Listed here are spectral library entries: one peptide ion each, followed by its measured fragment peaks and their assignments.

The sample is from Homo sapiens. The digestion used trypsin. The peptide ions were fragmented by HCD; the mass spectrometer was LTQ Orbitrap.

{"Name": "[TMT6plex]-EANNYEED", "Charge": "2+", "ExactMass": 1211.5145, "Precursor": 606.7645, "peaks": [[102.05, 12, "immonium E"], [110.07, 3], [112.05, 2], [120.08, 3], [134.04, 20, "y1"], [136.06, 9], [136.08, 60, "immonium Y"], [147.08, 2], [152.06, 20], [169.06, 2], [173.51, 15], [175.12, 7], [186.09, 10, "internal AN"], [201.12, 2], [213.09, 4], [221.08, 6], [225.04, 9], [227.07, 7], [230.17, 17, "intact tag"], [239.09, 7], [241.08, 9, "internal EE-H2O"], [245.06, 2], [245.08, 47, "y2-H2O"], [259.09, 6, "internal EE"], [263.09, 3, "y2"], [293.11, 6, "internal YE"], [299.06, 2], [312.05, 8], [330.11, 7], [359.21, 13, "b1"], [371.17, 5], [374.12, 3, "y3-H2O"], [376.28, 11], [412.24, 6, "b2-H2O"], [426.33, 2], [426.37, 3], [426.41, 2], [430.25, 15, "b2"], [515.29, 8], [538.85, 2], [544.29, 28, "b3"], [557.86, 2], [561.27, 2], [561.32, 2], [565.35, 14], [565.86, 16], [574.31, 2], [612.35, 8], [613.31, 2], [630.34, 12, "a4"], [640.34, 2], [641.31, 6, "b4-NH3"], [657.33, 4], [658.34, 100, "b4"], [702.86, 4], [708.86, 7], [709.36, 8], [718.36, 5], [793.40, 20, "a5"], [804.37, 3, "b5-NH3"], [821.40, 28, "b5"], [922.44, 7, "a6"], [933.42, 3, "b6-NH3"], [950.44, 23, "b6"]]}
Estimated probability: 0.99

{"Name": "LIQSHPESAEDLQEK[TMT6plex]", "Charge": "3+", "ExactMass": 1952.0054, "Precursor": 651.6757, "peaks": [[101.07, 9, "immonium Q"], [102.05, 3, "immonium E"], [110.07, 5, "immonium H"], [152.06, 10], [173.51, 4], [175.12, 4], [199.18, 39, "a2"], [201.12, 13, "internal DL-CO"], [213.09, 3], [227.18, 12, "b2"], [229.12, 5, "internal DL"], [230.17, 18, "intact tag"], [241.08, 6], [242.15, 7, "internal IQ"], [244.16, 4, "y2-H2O^2+"], [299.67, 3], [308.19, 20, "y3-H2O^2+"], [323.22, 4], [335.15, 4, "internal QSH-H2O"], [353.16, 6, "internal QSH"], [355.23, 4, "b3"], [359.03, 4], [375.27, 4], [376.28, 79, "y1"], [420.25, 8], [487.31, 13, "y2-H2O"], [504.32, 3], [505.32, 100, "y2"], [533.32, 4], [551.33, 16, "a5"], [561.31, 11, "b5-H2O"], [579.33, 17, "b5"], [598.34, 4], [602.86, 3], [603.85, 4], [604.28, 3, "b11^2+"], [615.37, 7, "y3-H2O"], [616.35, 40, "y3-NH3"], [618.33, 7], [618.67, 11], [629.24, 13, "internal PESAED"], [633.38, 57, "y3"], [660.35, 6], [680.70, 3], [746.46, 8, "y4"], [766.30, 4], [770.40, 4], [805.42, 6, "b7"], [853.33, 7], [861.49, 5, "y5"], [866.36, 3], [874.44, 3, "b8-H2O"], [892.45, 5, "b8"], [945.48, 4, "b9-H2O"], [963.38, 6], [963.49, 6, "b9"], [964.37, 10], [981.39, 17], [1092.53, 8, "b10"], [1094.47, 5], [1189.54, 5, "b11-H2O"], [1207.56, 52, "b11"], [1320.64, 4, "b12"], [1321.64, 5, "b12 M+1"]]}
Estimated probability: 0.99

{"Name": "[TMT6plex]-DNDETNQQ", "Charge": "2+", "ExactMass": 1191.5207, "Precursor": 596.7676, "peaks": [[101.07, 7, "immonium Q"], [102.05, 7, "immonium E"], [132.08, 4], [147.08, 30, "y1"], [152.06, 5], [195.08, 4], [198.09, 4, "internal TN-H2O"], [213.09, 5], [216.10, 6, "internal TN"], [223.07, 5], [226.08, 10], [230.17, 6, "intact tag"], [240.10, 10], [241.08, 19], [243.11, 7, "internal NQ"], [244.09, 4], [257.12, 26, "y2-H2O"], [258.11, 24, "y2-NH3"], [275.14, 4, "y2"], [296.09, 4], [297.64, 4], [309.12, 4], [310.10, 6], [327.13, 6], [337.11, 6], [338.10, 4], [345.20, 12, "b1"], [354.14, 10], [355.12, 7], [362.16, 6], [370.67, 4], [372.15, 5, "y3-NH3"], [376.16, 5], [379.68, 4], [393.68, 5], [402.68, 4], [450.70, 5], [459.24, 16, "b2"], [476.27, 4], [502.28, 4], [523.73, 5], [556.26, 5, "b3-H2O"], [557.24, 4, "b3-NH3"], [573.26, 5], [574.27, 100, "b3"], [675.31, 19, "a4"], [702.31, 4], [703.31, 88, "b4"], [760.33, 10], [768.34, 4], [776.36, 15, "a5"], [786.35, 23, "b5-H2O"], [803.37, 4], [804.36, 39, "b5"], [821.38, 8], [873.38, 4], [890.40, 13, "a6"], [900.39, 6, "b6-H2O"], [901.38, 8, "b6-NH3"], [918.40, 38, "b6"], [935.43, 11], [1018.46, 7, "a7"], [1029.43, 4, "b7-NH3"], [1046.46, 12, "b7"]]}
Estimated probability: 0.99

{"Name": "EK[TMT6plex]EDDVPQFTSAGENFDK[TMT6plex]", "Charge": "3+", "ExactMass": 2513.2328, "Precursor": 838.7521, "peaks": [[115.09, 11], [120.08, 11, "immonium F"], [138.05, 2], [152.06, 6], [168.06, 2], [171.07, 2], [173.50, 6], [173.51, 9], [186.07, 5], [197.04, 3], [198.12, 8, "internal PQ-CO"], [204.09, 5], [213.09, 3], [226.12, 51, "internal PQ"], [230.17, 27, "intact tag"], [242.11, 2], [274.09, 14], [345.19, 5], [373.19, 16, "internal PQF"], [376.28, 52, "y1"], [426.93, 2], [426.96, 2], [433.30, 2], [456.22, 9], [474.23, 2, "internal PQFT"], [487.31, 6, "b2"], [491.30, 27, "y2"], [585.80, 2, "b8^2+"], [589.33, 3], [609.79, 5], [614.29, 2], [638.37, 20, "y3"], [659.33, 2, "b9^2+"], [660.31, 3], [660.82, 3], [701.35, 2, "b10-NH3^2+"], [717.36, 2, "internal K[TMT6plex]EDD"], [731.37, 9, "b4"], [752.41, 29, "y4"], [776.39, 2, "y12-H2O^2+"], [785.39, 3, "y12^2+"], [816.43, 2], [825.37, 3], [826.44, 9], [828.39, 14, "b5-H2O"], [845.40, 3], [846.40, 100, "b5"], [853.45, 3], [881.46, 13, "y5"], [899.47, 2], [917.48, 9, "a6"], [921.46, 7, "y6-NH3"], [927.46, 14, "b6-H2O"], [937.47, 5], [938.48, 55, "y6"], [945.36, 3], [945.47, 77, "b6"], [1009.51, 22, "y7"], [1078.54, 2, "y8-H2O"], [1079.53, 3, "y8-NH3"], [1096.54, 24, "y8"], [1170.59, 10, "b8"], [1197.59, 14, "y9"], [1344.67, 8, "y10"]]}
Estimated probability: 0.99